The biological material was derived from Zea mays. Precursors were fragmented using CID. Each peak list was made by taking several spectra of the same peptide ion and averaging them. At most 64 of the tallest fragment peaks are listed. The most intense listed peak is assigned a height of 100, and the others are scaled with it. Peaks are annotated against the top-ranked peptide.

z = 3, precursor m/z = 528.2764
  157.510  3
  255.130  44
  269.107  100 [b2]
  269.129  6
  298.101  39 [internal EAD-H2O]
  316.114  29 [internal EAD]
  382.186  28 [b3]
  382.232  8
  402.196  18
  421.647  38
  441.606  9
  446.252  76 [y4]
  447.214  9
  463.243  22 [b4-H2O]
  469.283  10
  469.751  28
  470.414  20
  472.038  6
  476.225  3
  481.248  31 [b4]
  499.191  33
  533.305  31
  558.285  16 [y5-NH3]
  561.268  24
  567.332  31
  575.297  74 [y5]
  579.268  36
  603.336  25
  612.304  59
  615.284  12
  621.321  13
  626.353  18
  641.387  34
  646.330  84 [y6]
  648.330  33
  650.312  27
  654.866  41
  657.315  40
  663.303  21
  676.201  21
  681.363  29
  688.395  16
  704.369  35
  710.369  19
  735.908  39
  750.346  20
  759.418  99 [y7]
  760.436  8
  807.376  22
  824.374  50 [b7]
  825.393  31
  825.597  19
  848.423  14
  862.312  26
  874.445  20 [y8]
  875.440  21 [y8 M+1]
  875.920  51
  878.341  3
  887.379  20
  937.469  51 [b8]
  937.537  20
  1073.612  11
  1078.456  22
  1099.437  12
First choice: MHLVDLDLAEADIK, probability 99%
Formula: C69H115N17O23S | Monoisotopic mass: 1581.8072 Da | Intensity explained: 40% | Residues the ladder does not order: M1-H2, D5-L6, A11-K14